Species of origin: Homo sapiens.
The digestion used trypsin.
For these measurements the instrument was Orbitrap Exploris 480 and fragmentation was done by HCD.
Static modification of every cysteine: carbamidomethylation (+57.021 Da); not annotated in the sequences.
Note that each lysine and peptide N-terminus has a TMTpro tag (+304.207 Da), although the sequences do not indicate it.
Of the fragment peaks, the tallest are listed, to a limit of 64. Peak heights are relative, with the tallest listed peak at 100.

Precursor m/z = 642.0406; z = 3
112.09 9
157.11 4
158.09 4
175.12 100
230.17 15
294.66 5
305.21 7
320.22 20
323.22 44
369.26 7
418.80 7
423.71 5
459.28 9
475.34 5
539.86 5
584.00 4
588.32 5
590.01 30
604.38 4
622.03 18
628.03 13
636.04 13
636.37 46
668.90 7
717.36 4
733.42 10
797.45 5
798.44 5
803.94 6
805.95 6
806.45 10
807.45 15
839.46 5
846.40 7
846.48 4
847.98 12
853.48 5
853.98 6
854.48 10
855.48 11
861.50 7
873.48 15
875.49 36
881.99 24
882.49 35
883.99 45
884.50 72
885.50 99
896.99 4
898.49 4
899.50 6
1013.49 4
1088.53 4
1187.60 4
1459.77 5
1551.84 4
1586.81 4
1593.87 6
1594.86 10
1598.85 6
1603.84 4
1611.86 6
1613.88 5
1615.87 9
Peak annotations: 175.12 is y1+; 459.28 is y3+; 588.32 is y4+; 294.66 is y4++; 717.36 is y5+; 846.40 is y6+; 423.71 is y6++; 1088.53 is y8+; 1187.60 is y9+; 369.26 is b1++; 418.80 is b2++; 475.34 is b3++; 539.86 is b4++; 604.38 is b5++; 668.90 is b6++; 733.42 is b7++; 797.45 is b8++; 875.49 is b9++; 157.11 is y1-H2O+; 158.09 is y1-NH3+; 636.04 is precursor-H2O+++; 636.37 is precursor-NH3+++; 112.09 is immonium R-NH3; 305.21 is whole tag
Top candidate: KVLEEEEQRR (confidence 99%)
Mods: only the fixed ones
Molecular formula: C70[13C]14H144N20[15N]4O26
Mass error: -1.8 ppm
Matched intensity: 34%
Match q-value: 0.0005
Organism: Homo sapiens